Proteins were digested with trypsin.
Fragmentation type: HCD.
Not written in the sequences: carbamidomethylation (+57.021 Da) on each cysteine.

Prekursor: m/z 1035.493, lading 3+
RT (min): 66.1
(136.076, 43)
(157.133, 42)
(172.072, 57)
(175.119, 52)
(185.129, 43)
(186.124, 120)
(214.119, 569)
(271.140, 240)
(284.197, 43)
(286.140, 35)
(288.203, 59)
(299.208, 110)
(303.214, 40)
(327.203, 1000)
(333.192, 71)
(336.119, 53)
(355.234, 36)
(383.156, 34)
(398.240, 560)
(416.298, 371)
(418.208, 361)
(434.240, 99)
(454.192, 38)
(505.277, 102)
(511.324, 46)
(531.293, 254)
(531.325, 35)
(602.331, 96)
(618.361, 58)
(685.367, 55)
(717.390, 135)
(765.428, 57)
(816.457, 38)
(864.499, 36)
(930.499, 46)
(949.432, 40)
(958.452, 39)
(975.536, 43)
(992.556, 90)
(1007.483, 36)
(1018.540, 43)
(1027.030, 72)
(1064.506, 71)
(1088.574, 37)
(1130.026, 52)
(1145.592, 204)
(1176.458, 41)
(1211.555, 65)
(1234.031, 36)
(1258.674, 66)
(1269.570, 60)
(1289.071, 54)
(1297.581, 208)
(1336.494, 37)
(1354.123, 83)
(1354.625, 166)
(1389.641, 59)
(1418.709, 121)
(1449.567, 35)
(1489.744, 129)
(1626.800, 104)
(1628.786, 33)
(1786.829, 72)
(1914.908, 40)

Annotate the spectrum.
303.214 (y2 +RK), 416.298 (y3 +I), 531.325 (y4 +D), 717.390 (y6 +GE), 816.457 (y7 +V), 930.499 (y8 +N), 1088.574 (y10 +GT), 1145.592 (y11 +G), 1258.674 (y12 +I), 1418.709 (y13 +C), 1489.744 (y14 +A), 1626.800 (y15 +H), 1786.829 (y16 +C), 1914.908 (y17 +Q), 1007.483 (y18++ +V), 1064.506 (y19++ +N), 1130.026 (y20++ +M), 1211.555 (y21++ +Y), 1297.581 (y23++ +GD), 1354.123 (y24++ +L), 1389.641 (y25++ +A), 214.119 (b2 +(carb)-GL), 327.203 (b3 +L), 398.240 (b4 +A), 511.324 (b5 +L), 949.432 (y17-NH3++), 1289.071 (y23-NH3++), 186.124 (a2), 299.208 (a3), 157.133 (int. LA-CO), 185.129 (int. LA), 271.140 (int. NVG), 286.140 (int. LGD), 336.119 (int. GDY), 355.234 (int. LALG), 136.076 (immonium Y), 1354.625 (y24++ 13C)

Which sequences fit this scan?
1. (carb)-GLLALGDYMNVQCHACIGGTNVGEDIRK - very strong, 99%